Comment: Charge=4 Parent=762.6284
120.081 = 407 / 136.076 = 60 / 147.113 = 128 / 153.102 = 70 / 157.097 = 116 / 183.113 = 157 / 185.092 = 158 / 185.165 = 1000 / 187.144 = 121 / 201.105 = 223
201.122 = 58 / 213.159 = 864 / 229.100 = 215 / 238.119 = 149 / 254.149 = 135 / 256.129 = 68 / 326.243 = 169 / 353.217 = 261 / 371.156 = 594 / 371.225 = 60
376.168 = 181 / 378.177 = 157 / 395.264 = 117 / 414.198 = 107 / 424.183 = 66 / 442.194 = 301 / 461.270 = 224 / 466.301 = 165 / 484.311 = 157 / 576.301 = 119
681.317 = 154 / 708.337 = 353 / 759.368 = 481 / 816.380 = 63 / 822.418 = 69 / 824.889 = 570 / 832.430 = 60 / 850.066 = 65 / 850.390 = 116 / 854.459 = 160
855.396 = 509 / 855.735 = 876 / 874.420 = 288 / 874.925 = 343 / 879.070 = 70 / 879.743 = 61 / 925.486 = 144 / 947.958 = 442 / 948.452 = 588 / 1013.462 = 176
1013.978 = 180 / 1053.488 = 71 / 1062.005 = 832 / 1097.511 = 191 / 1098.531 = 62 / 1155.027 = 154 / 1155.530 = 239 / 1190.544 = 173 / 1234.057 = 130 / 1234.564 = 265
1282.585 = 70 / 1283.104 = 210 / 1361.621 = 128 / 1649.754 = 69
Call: VIISAPSADAPMFVMGVN[+0.9840]HEKYDNSLKI
Match confidence: weak
Alternative assignments: VIISAPSADAPMFVMGVNHEKYDN[+0.9840]SLKI, very weak
Too few site-determining ions to place the modification firmly.
From protein: Glyceraldehyde-3-phosphate dehydrogenase (GAPDH, P04406)
Organism: Homo sapiens
Measured neutral mass: 3046.484 Da
Assigned peaks, taking the likeliest candidate:
120.081 = 407 [F immonium] / 136.076 = 60 [Y immonium] / 147.113 = 128 [?] / 153.102 = 70 [?] / 157.097 = 116 [int(GV)] / 183.113 = 157 [?] / 185.092 = 158 [?] / 185.165 = 1000 [a2] / 187.144 = 121 [y3^2] / 201.105 = 223 [int(PM-28)]
201.122 = 58 [int(IS)] / 213.159 = 864 [b2] / 229.100 = 215 [int(PM)] / 238.119 = 149 [?] / 254.149 = 135 [?] / 256.129 = 68 [?] / 326.243 = 169 [b3] / 353.217 = 261 [?] / 371.156 = 594 [?] / 371.225 = 60 [?]
376.168 = 181 [?] / 378.177 = 157 [int(MFV)] / 395.264 = 117 [b4-18] / 414.198 = 107 [?] / 424.183 = 66 [?] / 442.194 = 301 [?] / 461.270 = 224 [?] / 466.301 = 165 [b5-18] / 484.311 = 157 [b5] / 576.301 = 119 [?]
681.317 = 154 [y11^2] / 708.337 = 353 [y18^3] / 759.368 = 481 [y13^2] / 816.380 = 63 [y14-17^2] / 822.418 = 69 [?] / 824.889 = 570 [y14^2] / 832.430 = 60 [?] / 850.066 = 65 [?] / 850.390 = 116 [?] / 854.459 = 160 [b9]
855.396 = 509 [y23^3] / 855.735 = 876 [y23^3 iso1] / 874.420 = 288 [y15^2] / 874.925 = 343 [y15^2 iso1] / 879.070 = 70 [y24^3] / 879.743 = 61 [?] / 925.486 = 144 [b10] / 947.958 = 442 [y16^2] / 948.452 = 588 [y16^2 iso1] / 1013.462 = 176 [y17^2]
1013.978 = 180 [?] / 1053.488 = 71 [y18-17^2] / 1062.005 = 832 [y18^2] / 1097.511 = 191 [y19^2] / 1098.531 = 62 [b21^2] / 1155.027 = 154 [y20^2] / 1155.530 = 239 [y20^2 iso1] / 1190.544 = 173 [y21^2] / 1234.057 = 130 [y22^2] / 1234.564 = 265 [y22^2 iso1]
1282.585 = 70 [y23^2] / 1283.104 = 210 [?] / 1361.621 = 128 [y25^2] / 1649.754 = 69 [?]

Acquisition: Taxonomy: Homo sapiens. Sample conditions: extract: diGly (K-epsilon-GG) ubiquitin remnant enrichment; method: triplex SILAC (light/medium/heavy), basic reversed-phase fractionation, Q Exactive; silac mix: light DMSO, medium lenalidomide 1 uM, heavy lenalidomide 10 uM; fraction: 8. The technique used to fragment the peptides was HCD.